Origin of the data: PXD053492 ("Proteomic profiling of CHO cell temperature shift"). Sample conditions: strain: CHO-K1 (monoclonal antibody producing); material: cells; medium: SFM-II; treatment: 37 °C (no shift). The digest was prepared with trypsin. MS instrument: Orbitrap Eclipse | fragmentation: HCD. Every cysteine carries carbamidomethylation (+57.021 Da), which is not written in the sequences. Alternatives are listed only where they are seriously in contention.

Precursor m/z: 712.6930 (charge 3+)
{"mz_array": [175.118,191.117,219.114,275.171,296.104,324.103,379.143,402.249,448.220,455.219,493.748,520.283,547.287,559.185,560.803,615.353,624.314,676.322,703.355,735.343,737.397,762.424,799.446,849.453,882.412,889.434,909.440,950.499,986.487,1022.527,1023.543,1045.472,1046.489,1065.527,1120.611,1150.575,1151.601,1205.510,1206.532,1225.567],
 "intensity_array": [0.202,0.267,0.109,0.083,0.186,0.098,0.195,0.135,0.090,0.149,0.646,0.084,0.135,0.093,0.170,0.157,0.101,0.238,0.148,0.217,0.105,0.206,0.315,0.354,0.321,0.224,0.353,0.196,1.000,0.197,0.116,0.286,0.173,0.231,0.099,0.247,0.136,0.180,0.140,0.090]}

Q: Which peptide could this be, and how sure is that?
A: TQTGHVLGDLQPGGVEVASDR
Match confidence: firm
Competing matches: none close

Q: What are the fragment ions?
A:
175.118 → y1
448.220 → y4
455.219 → b9^2
493.748 → y10^2
547.287 → y5
624.314 → b6
676.322 → y6
737.397 → b7
889.434 → y9
909.440 → b9
986.487 → y10
1022.527 → b10
1150.575 → b11

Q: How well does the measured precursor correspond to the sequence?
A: A theoretical m/z of 712.6942 puts the error at -1.7 ppm.

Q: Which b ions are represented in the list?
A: b6, b7, b9, b10 and b11.

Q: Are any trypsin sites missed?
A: No.

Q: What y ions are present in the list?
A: y1, y4, y5, y6, y9 and y10.